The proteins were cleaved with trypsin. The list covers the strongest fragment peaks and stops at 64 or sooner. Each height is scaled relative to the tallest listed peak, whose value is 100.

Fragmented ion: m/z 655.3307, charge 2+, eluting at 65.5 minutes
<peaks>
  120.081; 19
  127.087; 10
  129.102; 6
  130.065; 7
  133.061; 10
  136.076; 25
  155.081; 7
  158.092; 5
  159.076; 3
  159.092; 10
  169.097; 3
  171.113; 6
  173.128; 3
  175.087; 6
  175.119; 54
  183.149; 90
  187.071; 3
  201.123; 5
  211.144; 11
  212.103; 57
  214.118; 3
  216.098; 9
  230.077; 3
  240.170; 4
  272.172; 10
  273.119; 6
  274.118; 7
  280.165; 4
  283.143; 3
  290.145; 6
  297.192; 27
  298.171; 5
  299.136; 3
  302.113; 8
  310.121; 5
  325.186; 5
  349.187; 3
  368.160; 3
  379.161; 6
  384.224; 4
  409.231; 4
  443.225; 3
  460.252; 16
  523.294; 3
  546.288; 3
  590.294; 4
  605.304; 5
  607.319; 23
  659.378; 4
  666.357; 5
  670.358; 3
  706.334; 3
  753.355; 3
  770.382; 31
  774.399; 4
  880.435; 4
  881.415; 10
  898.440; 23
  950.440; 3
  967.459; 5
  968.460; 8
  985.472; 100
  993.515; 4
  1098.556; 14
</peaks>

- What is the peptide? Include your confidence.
  GGPISQYFGIDR 99%

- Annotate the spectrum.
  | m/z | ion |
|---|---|
| 120.081 | imm. F |
| 127.087 | int(GP-28) |
| 136.076 | imm. Y |
| 155.081 | int(GP) |
| 158.092 | y1-17 |
| 171.113 | int(GI) |
| 173.128 | int(IS-28) |
| 175.119 | y1 |
| 183.149 | int(PI-28) |
| 201.123 | int(IS) |
| 211.144 | int(PI) |
| 212.103 | b3 |
| 216.098 | int(SQ) |
| 273.119 | y2-17 |
| 290.145 | y2 |
| 297.192 | a4 |
| 325.186 | b4 |
| 368.160 | int(YFG) |
| 379.161 | int(SQY) |
| 443.225 | y4-17 |
| 460.252 | y4 |
| 590.294 | y5-17 |
| 607.319 | y5 |
| 753.355 | y6-17 |
| 770.382 | y6 |
| 880.435 | y7-18 |
| 881.415 | y7-17 |
| 898.440 | y7 |
| 967.459 | y8-18 |
| 985.472 | y8 |
| 1098.556 | y9 |

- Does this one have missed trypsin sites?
  Count: 0.

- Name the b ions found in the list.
  b3 and b4.

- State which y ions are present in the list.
  y1, y2, y4, y5, y6, y7, y8 and y9.